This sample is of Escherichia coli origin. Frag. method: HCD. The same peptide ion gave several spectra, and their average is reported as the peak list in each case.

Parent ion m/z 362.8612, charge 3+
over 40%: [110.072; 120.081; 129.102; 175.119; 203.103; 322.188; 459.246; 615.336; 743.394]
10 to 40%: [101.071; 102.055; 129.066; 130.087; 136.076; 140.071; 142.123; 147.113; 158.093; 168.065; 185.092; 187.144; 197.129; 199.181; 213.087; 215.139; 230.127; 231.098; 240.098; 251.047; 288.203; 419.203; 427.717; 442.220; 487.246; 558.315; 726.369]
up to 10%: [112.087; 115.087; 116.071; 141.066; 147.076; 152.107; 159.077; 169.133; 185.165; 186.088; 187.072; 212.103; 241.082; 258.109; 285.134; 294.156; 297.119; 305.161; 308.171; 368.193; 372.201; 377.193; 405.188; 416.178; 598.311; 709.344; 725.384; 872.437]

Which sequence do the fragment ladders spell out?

The 3+ precursor at m/z 362.8612 corresponds to a neutral mass of 1085.562 Da.

With water plus a proton (19.018) as the starting point, the y ladder from the C-terminus reads:
y1 175.119: +156.101 = R
y2 322.188: +147.069 = F
y3 459.246: +137.058 = H
y4 558.315: +99.069 = V
y5 615.336: +57.021 = G
y6 743.394: +128.058 = Q
y7 872.437: +129.043 = E
From: last y ion; to: whole peptide (MH+); difference: 214.13 = perhaps L/I + T (order unknown)

Sequence with mass gaps: <gap 214.13>EQGVHFR.

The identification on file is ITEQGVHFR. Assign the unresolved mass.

IT accounts for the 214.13 gap (calc. 214.132).
Calculated mass 1085.562 Da; observed 1085.562 Da.

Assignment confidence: confident, 99%
Fragment annotation: imm Q (101.071), imm E (102.055), imm H (110.072), imm R-NH3 (112.087), imm F (120.081), y_1-NH3 (158.093), y_1 (175.119), internal QG (186.088), a_2 (187.144), b_2-H2O (197.129), internal TE-CO (203.103), internal TE-H2O (213.087), b_2 (215.139), y_3++ (230.127), internal TE (231.098), internal EQ-H2O (240.098), internal EQ (258.109), internal HF (285.134), internal GVH (294.156), y_2-NH3 (305.161), y_5++ (308.171), y_2 (322.188), y_6++ (372.201), internal TEQG (416.178), y_7-H2O++ (427.717), y_3-NH3 (442.220), y_3 (459.246), y_8++ (487.246), y_4 (558.315), y_5-NH3 (598.311), y_5 (615.336), y_6-NH3 (726.369), y_6 (743.394), y_7 (872.437)